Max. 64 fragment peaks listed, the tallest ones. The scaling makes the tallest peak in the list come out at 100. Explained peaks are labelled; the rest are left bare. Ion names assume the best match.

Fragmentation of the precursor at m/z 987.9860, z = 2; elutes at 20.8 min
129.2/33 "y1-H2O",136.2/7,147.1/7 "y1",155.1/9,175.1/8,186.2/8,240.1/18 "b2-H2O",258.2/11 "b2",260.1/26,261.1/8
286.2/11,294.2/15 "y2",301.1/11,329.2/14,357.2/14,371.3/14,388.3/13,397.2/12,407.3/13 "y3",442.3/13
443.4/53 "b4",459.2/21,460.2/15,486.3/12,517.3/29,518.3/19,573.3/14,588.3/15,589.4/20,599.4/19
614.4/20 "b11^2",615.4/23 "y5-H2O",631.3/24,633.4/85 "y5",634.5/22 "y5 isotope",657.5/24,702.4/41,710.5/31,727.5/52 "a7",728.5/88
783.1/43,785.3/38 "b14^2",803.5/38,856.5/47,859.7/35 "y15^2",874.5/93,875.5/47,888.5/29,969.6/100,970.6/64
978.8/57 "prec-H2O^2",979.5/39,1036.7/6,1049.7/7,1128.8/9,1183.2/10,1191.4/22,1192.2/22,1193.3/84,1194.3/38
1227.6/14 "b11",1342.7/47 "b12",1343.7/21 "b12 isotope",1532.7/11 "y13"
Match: KEGKPTNVEEDDPELFK
Assignment confidence: 0.90
Next best: -
Modifications: none | Chemical formula: C86H135N21O32 | Theoretical neutral mass: 1973.9582 Da | Matched intensity: 32% | Bond coverage: 7 of 16 | Organism: Mus musculus | Order not fixed by the main ion series: K1-E2, G3-K4, P5-D11, P13-E14

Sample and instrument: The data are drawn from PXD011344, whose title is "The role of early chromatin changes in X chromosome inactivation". The sample originates from Mus musculus. Enzymatic digestion was performed using trypsin. Run on Orbitrap Fusion, fragmented with HCD. Fragments were measured at unit resolution, so match them within 0.5 m/z.